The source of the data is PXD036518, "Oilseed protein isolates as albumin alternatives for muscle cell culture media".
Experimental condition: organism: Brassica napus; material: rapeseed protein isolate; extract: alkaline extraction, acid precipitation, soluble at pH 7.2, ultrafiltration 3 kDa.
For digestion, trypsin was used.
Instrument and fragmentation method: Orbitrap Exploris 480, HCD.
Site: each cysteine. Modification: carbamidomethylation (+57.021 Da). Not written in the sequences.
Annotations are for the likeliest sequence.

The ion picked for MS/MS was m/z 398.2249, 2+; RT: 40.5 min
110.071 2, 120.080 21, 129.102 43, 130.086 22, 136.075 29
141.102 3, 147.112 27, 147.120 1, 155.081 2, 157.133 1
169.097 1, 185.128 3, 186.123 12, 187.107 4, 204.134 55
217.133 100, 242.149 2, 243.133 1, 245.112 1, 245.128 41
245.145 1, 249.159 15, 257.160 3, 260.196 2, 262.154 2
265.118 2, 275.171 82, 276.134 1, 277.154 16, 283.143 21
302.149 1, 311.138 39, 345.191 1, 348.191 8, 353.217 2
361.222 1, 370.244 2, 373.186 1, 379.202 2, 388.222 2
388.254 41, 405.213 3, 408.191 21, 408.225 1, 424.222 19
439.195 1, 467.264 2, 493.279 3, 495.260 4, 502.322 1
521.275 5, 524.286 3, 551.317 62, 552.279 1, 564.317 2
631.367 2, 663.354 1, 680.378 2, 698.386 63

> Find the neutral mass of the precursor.
Using (m/z − 1.00728) × 2, the mass is 794.435 Da.

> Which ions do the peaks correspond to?
| m/z | ion |
|---|---|
| 147.112 | y1 +K |
| 204.134 | y2 +G |
| 275.171 | y3 +A |
| 388.254 | y4 +L |
| 551.317 | y5 +Y |
| 698.386 | y6 +F |
| 245.128 | b2 +PF |
| 408.191 | b3 +Y |
| 521.275 | b4 +L |
| 129.102 | y1-18 |
| 130.086 | y1-17 |
| 186.123 | y2-18 |
| 187.107 | y2-17 |
| 257.160 | y3-18 |
| 370.244 | y4-18 |
| 217.133 | a2 |
| 493.279 | a4 |
| 157.133 | LA-28 internal |
| 185.128 | LA internal |
| 242.149 | LAG internal |
| 249.159 | YL-28 internal |
| 277.154 | YL internal |
| 283.143 | FY-28 internal |
| 311.138 | FY internal |
| 348.191 | YLA internal |
| 405.213 | YLAG internal |
| 424.222 | FYL internal |
| 495.260 | FYLA internal |
| 120.080 | imm. F |
| 136.075 | imm. Y |

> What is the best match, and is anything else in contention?
PFYLAGK
Conf.: confident, 99%

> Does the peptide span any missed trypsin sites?
Count: 0.

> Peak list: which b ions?
b2, b3 and b4.

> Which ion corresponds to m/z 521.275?
The m/z 521.275 peak is b4, meaning the first 4 residues (PFYL), charge 1+.

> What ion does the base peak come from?
That's a2 at m/z 217.133, in other words the first 2 residues (PF), charge 1+, minus CO.